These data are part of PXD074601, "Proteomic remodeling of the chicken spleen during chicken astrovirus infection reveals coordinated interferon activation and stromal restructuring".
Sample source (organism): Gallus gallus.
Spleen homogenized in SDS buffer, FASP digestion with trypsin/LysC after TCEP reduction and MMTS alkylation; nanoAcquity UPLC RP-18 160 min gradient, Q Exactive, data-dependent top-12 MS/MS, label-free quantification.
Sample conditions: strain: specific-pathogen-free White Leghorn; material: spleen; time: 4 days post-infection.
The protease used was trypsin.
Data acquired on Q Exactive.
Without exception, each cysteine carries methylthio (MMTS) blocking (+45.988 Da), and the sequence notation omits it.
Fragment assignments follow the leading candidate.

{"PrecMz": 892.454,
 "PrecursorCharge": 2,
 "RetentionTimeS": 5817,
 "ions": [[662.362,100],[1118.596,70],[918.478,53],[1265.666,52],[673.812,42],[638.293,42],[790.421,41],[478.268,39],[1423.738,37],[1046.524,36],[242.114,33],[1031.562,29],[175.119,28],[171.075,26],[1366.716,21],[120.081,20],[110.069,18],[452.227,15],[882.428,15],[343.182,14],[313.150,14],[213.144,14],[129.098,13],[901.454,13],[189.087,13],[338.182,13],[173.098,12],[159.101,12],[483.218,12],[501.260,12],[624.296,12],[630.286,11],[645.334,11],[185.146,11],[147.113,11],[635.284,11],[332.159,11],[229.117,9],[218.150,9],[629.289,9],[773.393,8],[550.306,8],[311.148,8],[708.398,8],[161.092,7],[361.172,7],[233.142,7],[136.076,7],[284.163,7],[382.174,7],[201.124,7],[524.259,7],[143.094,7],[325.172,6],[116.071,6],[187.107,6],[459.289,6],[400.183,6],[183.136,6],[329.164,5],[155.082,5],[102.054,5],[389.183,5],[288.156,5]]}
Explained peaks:
ion	m/z
y1	175.119
y2	338.182
y3	452.227
y5	662.362
y6	790.421
y7	918.478
y8	1031.562
y9	1118.596
y10	1265.666
y11	1366.716
y12	1423.738
b2	189.087
b4	361.172
y5-NH3	645.334
y6-NH3	773.393
y7-NH3	901.454
b2-H2O	171.075
b3-H2O	242.114
b5-H2O	400.183
a2	161.092
internal SL	201.124
Imm-F	120.081
Imm-Y	136.076
Peptide candidates: {"STATGTFSLQQPLNYR": "secure"}
Modifications: none
Molecular formula: C78H122N22O26
Protein match: Aldehyde dehydrogenase 9 family member A1 (ALDH9A1, A0A8V0Y9P9)
Specificity: one end was not made by the enzyme
Residues the ladder does not order: S1-T2, A3-T4, P12-L13